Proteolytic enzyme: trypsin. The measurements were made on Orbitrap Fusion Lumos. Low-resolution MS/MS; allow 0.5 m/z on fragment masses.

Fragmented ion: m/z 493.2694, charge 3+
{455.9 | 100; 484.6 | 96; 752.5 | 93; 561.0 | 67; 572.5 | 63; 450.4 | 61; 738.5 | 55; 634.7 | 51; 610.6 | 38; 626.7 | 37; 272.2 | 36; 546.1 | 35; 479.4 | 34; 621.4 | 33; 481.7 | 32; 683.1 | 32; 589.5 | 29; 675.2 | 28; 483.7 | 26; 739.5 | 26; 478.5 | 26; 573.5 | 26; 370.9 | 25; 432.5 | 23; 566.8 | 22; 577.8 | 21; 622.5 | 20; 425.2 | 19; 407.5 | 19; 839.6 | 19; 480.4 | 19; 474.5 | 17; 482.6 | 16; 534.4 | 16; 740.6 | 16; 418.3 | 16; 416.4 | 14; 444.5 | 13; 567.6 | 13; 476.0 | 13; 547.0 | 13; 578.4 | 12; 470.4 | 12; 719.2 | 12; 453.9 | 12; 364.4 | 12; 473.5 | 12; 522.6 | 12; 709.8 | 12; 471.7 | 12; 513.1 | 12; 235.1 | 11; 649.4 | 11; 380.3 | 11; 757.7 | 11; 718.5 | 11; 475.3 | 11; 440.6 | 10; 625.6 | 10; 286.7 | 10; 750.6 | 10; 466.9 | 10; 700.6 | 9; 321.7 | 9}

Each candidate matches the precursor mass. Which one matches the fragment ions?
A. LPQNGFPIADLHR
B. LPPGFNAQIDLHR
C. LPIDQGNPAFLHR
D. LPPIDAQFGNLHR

Option C.

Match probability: 99%
Annotated peaks: 370.9 [y6^2], 418.3 [b8^2], 425.2 [y3], 453.9 [b9^2], 455.9 [y12^3], 572.5 [y4], 573.5 [y4 13C], 577.8 [y10^2], 634.7 [y11^2], 683.1 [y12^2], 738.5 [b7], 739.5 [b7 13C]